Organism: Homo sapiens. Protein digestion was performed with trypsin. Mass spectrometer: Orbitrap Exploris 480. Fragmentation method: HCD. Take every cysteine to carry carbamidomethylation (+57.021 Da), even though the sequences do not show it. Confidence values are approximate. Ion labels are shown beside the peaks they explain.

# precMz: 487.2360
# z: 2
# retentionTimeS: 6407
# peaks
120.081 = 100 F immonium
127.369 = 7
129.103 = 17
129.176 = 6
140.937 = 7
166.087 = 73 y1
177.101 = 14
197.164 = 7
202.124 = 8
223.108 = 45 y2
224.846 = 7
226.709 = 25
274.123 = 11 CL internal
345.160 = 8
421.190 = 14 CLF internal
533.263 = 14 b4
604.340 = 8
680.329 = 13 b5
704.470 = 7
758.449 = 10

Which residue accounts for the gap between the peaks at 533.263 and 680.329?
Measured gap 147.066 versus residue mass 147.068: a match to phenylalanine (F).

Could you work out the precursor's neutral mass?
It is 972.457 Da, since (m/z − 1.00728) × 2 gives that value.

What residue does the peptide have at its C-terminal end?
That is phenylalanine (F).

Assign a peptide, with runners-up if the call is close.
#1 KMCLFAGF: 99%

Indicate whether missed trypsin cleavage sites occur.
Missed cleavages: 1; C-terminal to K1.

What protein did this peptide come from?
Heterogeneous nuclear ribonucleoprotein U (HNRNPU, Q00839), residues 592 to 599.

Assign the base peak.
The peak at m/z 120.081 is F immonium: the immonium ion of phenylalanine.

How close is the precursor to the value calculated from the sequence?
+1.4 ppm, based on a calculated m/z of 487.2353.